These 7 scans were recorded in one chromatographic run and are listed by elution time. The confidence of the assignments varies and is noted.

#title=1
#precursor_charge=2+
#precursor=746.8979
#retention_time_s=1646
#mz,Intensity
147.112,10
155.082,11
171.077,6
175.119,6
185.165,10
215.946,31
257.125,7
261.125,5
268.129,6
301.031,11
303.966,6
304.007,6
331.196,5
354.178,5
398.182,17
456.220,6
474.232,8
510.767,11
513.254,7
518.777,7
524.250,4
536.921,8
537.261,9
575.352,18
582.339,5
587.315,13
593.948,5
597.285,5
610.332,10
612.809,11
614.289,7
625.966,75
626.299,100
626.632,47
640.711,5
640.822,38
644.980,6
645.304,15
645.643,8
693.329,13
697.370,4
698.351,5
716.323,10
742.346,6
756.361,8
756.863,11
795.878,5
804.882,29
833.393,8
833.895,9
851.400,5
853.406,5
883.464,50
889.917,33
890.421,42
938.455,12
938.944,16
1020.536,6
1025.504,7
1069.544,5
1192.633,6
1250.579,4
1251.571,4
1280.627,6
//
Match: VLPYHPAQP[Oxidation]GQAAK
Est. probability: 0.35
Peak identities: 147.11 [y1], 185.17 [a2], 510.77 [y10^2], 582.34 [a5], 587.32 [y6], 610.33 [b5], 640.82 [y12^2], 697.37 [y13^2], 698.35 [y7-NH3], 883.46 [y9], 1020.54 [y10], 1280.63 [y12]

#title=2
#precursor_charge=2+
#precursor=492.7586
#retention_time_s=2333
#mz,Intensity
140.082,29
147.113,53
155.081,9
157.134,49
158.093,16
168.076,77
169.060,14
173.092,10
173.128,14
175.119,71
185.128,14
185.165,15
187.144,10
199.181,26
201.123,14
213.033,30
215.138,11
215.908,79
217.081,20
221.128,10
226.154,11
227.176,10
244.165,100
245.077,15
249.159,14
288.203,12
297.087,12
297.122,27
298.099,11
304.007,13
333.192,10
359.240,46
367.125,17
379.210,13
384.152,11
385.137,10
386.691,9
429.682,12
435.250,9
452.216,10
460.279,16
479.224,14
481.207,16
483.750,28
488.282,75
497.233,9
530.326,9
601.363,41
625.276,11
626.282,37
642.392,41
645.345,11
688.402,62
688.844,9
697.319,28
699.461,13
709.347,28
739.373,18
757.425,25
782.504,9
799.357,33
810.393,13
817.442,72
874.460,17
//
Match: unidentified

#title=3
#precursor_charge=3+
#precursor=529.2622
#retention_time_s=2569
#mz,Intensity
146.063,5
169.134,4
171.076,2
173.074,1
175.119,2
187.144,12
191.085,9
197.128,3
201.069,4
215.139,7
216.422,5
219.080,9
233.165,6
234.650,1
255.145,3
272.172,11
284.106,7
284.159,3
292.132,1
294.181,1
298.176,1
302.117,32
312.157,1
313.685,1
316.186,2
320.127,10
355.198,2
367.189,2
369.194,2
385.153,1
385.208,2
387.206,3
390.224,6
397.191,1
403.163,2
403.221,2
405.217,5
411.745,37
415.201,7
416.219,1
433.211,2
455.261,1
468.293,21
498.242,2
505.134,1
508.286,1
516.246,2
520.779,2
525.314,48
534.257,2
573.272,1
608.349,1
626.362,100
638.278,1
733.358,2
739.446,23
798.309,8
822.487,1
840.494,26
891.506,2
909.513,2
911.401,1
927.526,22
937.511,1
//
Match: no peptide assigned

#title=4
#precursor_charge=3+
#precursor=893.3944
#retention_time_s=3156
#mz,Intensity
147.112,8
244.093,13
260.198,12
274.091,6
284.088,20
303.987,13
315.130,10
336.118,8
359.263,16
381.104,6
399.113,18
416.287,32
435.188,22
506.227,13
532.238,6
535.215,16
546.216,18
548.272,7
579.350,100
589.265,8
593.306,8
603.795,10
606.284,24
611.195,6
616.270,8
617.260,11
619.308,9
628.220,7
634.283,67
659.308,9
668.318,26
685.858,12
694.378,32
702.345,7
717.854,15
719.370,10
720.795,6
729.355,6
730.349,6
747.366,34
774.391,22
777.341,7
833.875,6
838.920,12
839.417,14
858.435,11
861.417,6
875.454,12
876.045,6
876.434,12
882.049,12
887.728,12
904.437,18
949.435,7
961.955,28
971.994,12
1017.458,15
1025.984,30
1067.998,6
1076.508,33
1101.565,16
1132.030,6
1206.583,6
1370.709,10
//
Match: N[Ammonia-loss]GEDQTQDMELVETRPSGDGNFQK
Est. probability: 0.75
Peak identities: 147.11 [y1], 284.09 [b3], 381.10 [b4-H2O], 399.11 [b4], 593.31 [y5], 603.80 [y11^2], 611.20 [b6-NH3], 628.22 [b6], 659.31 [y12-H2O^2], 668.32 [y12^2], 717.85 [y13^2], 774.39 [y14^2], 838.92 [y15^2], 839.42 [y15^2 isotope], 887.73 [prec-NH3^3], 904.44 [y16^2], 949.44 [y9], 961.96 [y17^2], 1017.46 [y18-NH3^2], 1025.98 [y18^2], 1068.00 [y19-NH3^2], 1076.51 [y19^2], 1132.03 [y20-NH3^2], 1206.58 [y11]

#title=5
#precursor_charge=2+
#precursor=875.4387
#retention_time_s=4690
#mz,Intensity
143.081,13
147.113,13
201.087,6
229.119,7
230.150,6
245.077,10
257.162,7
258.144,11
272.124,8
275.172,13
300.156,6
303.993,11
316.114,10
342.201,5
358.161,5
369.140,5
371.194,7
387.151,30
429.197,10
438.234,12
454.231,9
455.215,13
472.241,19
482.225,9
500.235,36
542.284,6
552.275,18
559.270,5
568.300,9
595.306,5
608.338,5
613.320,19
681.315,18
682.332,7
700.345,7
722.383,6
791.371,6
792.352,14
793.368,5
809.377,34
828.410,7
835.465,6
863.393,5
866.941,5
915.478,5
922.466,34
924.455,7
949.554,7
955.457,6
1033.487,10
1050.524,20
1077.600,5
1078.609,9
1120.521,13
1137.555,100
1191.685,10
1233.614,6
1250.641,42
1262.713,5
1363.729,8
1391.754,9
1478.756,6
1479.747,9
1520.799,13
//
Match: AAEDLLSQIQENYQK
Est. probability: 0.99
Precursor error: +2.7 ppm
From protein: Basement membrane-specific heparan sulfate proteoglycan core protein (LAMA1, F1MEG3)
Species: Bos taurus
Peak identities: 143.08 [b2], 147.11 [y1], 201.09 [internal AE], 229.12 [internal DL], 245.08 [internal ED], 257.16 [y2-H2O], 258.14 [y2-NH3], 272.12 [b3], 275.17 [y2], 316.11 [internal AED], 342.20 [internal DLL], 358.16 [internal EDL], 369.14 [b4-H2O], 371.19 [internal IQE], 387.15 [b4], 429.20 [internal AEDL], 438.23 [y3], 472.24 [a5], 482.23 [b5-H2O], 500.24 [b5], 552.28 [y4], 595.31 [b6-H2O], 613.32 [b6], 681.32 [y5], 682.33 [b7-H2O], 700.35 [b7], 791.37 [y6-H2O], 792.35 [y6-NH3], 809.38 [y6], 828.41 [b8], 922.47 [y7], 924.46 [b9-NH3], 1033.49 [y8-NH3], 1050.52 [y8], 1120.52 [y9-NH3], 1137.56 [y9], 1233.61 [y10-NH3], 1250.64 [y10], 1363.73 [y11], 1478.76 [y12]

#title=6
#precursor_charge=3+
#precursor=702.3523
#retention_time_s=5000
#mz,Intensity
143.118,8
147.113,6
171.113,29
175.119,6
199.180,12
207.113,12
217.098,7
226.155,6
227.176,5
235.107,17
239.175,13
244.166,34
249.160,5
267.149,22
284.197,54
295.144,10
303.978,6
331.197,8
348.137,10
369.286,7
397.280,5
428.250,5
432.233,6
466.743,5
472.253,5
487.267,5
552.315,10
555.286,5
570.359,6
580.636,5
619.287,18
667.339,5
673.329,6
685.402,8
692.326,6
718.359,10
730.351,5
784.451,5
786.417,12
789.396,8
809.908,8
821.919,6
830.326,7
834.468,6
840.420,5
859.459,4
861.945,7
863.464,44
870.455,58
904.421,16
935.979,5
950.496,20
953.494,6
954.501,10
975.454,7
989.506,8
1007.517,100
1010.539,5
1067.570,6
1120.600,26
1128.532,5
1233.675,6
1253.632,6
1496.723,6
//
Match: FSMPGFK[Carbamidomethyl]GEGPEVDVNLPK
Est. probability: 0.70
Peak identities: 147.11 [y1], 207.11 [a2], 217.10 [b2-H2O], 226.16 [y2-H2O], 235.11 [b2], 244.17 [y2], 348.14 [b3-H2O], 487.27 [internal PGFK[Carbamidomethyl]], 570.36 [y5], 580.64 [y16^3], 673.33 [internal PGFK[Carbamidomethyl]GE], 784.45 [y7], 821.92 [y15^2], 861.95 [y16-NH3^2], 870.46 [y16^2], 935.98 [y17^2], 1010.54 [y9], 1067.57 [y10], 1253.63 [y12]

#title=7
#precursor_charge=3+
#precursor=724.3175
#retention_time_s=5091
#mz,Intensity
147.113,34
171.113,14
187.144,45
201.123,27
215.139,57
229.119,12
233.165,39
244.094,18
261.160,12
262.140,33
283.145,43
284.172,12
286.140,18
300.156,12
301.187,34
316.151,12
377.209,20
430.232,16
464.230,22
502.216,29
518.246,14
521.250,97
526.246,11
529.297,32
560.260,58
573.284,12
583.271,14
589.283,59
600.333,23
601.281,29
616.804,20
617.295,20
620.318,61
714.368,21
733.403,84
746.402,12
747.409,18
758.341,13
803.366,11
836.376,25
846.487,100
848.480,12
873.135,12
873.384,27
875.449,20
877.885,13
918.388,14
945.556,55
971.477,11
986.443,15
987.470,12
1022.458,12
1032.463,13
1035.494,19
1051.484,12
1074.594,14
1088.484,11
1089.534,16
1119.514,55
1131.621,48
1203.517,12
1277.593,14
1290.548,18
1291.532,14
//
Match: YFDQVDISN[Deamidated]GLDWSMDHK
Est. probability: 0.90
Precursor error: -0.3 ppm
From protein: Regucalcin (RGN, Q9TTJ5)
Species: Bos taurus
Peak identities: 147.11 [y1], 283.15 [a2], 284.17 [y2], 803.37 [y6], 873.38 [y15^2], 918.39 [y7], 1088.48 [y9], 1203.52 [y10], 1290.55 [y11]

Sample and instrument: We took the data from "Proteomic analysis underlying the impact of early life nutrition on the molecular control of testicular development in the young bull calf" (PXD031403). The sample material stems from Bos taurus. Conditions of this sample: material: testes parenchyma. For digestion, trypsin was used. Acquisition: HCD on Q Exactive.